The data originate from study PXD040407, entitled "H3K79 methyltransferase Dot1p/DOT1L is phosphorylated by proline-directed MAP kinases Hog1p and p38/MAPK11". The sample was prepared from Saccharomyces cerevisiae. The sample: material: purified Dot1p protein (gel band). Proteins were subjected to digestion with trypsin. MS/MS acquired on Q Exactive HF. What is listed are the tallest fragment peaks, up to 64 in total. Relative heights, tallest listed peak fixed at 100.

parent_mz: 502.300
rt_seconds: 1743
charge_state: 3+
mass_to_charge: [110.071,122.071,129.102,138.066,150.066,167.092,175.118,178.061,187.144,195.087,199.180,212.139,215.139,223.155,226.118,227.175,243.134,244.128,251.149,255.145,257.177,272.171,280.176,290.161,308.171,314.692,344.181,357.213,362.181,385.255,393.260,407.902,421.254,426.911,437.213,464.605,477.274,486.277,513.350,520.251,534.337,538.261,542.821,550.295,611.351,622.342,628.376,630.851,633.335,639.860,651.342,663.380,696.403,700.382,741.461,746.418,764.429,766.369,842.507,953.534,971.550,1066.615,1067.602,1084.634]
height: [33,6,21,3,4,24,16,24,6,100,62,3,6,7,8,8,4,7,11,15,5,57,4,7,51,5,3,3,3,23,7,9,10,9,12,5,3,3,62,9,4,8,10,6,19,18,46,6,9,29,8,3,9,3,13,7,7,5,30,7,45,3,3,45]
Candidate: IIGHLETIDKIPR
Assignment confidence: 75%
Observed mass: 1503.878 Da
What each peak is:
195.087  int(GH)
199.180  a_2
513.350  y_4
272.171  y_2
308.171  int(IGH)
628.376  y_5
971.550  y_8
1084.634  y_9
110.071  H immonium
842.507  y_7
639.860  y_11^2
167.092  int(GH-28)
385.255  y_3
611.351  y_10^2
175.118  y_1
255.145  y_2-17
741.461  y_6
437.213  int(GHLE)
251.149  int(HL)
421.254  b_4
542.821  y_9^2
407.902  y_10^3
426.911  y_11^3
696.403  y_12^2
227.175  b_2
223.155  int(HL-28)
244.128  int(DK)
746.418  b_7-18
764.429  b_7
953.534  y_8-18
393.260  a_4
187.144  int(TI-28)
215.139  int(TI)
630.851  y_11-18^2
464.605  y_12^3
314.692  y_5^2
257.177  y_4^2
534.337  b_5
243.134  int(LE)
663.380  b_6
477.274  y_8-18^2
1066.615  y_9-18
357.213  int(IDK)
486.277  y_8^2
1067.602  y_9-17
344.181  int(LET)